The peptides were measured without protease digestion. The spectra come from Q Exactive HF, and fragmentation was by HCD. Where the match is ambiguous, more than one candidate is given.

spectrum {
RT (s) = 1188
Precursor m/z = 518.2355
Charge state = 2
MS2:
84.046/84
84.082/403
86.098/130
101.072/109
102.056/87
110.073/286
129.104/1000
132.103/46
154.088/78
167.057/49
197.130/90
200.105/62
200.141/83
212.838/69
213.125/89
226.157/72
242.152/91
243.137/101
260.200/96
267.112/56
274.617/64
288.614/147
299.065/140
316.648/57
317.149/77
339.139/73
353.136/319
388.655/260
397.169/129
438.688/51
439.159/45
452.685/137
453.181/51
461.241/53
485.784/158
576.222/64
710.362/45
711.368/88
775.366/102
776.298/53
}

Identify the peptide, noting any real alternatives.
HEDGHEAQL, 99%

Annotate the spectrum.
imm. E-H2O = 84.05 | imm. L/I = 86.10 | imm. Q = 101.07 | imm. E = 102.06 | imm. H = 110.07 | y(1)+ = 132.10 | y(2)-H2O+ = 242.15 | y(2)-NH3+ = 243.14 | b(2)+ = 267.11 | b(5)++ = 288.61 | b(6)++ = 353.14 | b(7)++ = 388.66 | b(4)+ = 439.16 | b(8)++ = 452.69 | b(8)++ isotope = 453.18 | b(5)+ = 576.22 | b(7)+ = 776.30

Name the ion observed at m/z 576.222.
The ion b(5)+ accounts for m/z 576.222: the first 5 residues (HEDGH), charge 1+.

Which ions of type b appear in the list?
b2, b4, b5, b6, b7 and b8.

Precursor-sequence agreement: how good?
By calculation the m/z is 518.2281, which means an error of +14.2 ppm.

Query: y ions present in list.
y1.